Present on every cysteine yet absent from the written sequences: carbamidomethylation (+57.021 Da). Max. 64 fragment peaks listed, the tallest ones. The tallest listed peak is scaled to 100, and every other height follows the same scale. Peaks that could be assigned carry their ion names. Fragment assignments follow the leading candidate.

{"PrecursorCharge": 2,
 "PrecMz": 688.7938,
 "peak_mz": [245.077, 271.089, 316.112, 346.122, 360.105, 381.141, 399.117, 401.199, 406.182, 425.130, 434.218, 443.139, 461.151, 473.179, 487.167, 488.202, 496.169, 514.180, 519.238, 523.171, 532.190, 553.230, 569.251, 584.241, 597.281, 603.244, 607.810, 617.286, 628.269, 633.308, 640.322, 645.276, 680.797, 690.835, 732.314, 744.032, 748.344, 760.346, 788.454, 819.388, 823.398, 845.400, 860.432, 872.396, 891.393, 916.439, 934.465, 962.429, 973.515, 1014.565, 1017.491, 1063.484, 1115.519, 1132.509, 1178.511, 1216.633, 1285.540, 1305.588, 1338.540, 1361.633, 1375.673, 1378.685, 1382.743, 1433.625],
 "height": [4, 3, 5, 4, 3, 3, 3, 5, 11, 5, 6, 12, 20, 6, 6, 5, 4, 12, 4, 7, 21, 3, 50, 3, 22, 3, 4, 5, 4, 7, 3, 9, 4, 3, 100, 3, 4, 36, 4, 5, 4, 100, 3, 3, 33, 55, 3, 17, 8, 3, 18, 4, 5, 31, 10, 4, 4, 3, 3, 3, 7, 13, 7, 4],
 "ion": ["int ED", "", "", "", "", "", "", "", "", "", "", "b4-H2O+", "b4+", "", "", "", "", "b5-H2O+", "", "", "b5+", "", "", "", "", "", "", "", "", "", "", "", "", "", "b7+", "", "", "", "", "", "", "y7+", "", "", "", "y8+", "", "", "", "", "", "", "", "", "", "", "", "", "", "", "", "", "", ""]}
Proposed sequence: DSEEAVTEEDPR
Certainty: 0.65
Measured neutral mass: 1375.573 Da

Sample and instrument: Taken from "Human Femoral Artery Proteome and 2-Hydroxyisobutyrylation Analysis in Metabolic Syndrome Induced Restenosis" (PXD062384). Source species: Homo sapiens. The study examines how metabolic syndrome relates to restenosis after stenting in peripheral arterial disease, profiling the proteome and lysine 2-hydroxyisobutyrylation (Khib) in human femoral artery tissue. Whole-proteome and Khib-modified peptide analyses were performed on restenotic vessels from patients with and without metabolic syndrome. Enzyme used for proteolysis: trypsin. Instrument of acquisition: timsTOF Pro. Fragments with a clear isotope pattern were recalculated as singly charged ions.